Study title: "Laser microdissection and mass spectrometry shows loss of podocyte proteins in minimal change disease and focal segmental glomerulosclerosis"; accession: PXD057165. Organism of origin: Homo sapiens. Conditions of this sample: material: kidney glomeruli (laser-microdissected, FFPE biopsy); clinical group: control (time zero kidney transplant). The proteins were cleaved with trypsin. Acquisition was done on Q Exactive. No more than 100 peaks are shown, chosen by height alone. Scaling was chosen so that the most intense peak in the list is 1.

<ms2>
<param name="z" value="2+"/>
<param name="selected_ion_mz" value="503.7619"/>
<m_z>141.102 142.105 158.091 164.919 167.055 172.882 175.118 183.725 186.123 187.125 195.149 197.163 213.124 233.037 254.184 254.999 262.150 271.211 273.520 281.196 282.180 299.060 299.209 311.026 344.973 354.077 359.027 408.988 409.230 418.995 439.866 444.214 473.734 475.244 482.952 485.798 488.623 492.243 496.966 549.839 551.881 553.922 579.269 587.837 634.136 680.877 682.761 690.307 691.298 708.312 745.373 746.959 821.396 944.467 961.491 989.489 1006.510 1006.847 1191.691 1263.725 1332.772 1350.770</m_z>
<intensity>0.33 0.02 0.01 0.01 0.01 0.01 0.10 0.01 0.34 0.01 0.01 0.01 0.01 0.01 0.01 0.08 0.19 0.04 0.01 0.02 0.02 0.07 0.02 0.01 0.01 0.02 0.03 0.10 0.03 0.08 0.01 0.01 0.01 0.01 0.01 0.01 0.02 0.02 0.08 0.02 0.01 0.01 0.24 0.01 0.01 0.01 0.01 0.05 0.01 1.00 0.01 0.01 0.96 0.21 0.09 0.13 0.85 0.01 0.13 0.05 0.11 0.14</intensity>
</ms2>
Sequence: [Carbamidomethyl]-KLESTESR - 50%; else K[Carbamidomethyl]LESTESR - 40%
The site of the modification is ambiguous.
Protein match: Prelamin-A/C (LMNA, P02545)
Protein positions: 420-427
Assigned peaks, assuming the first: 158.091 -> y1-NH3, 175.118 -> y1, 186.123 -> b1, 187.125 -> b1 M+1, 262.150 -> y2, 271.211 -> a2, 281.196 -> b2-H2O, 282.180 -> b2-NH3, 299.209 -> b2, 492.243 -> y4, 579.269 -> y5, 690.307 -> y6-H2O, 708.312 -> y6, 745.373 -> b6, 821.396 -> y7, 1006.510 -> precursor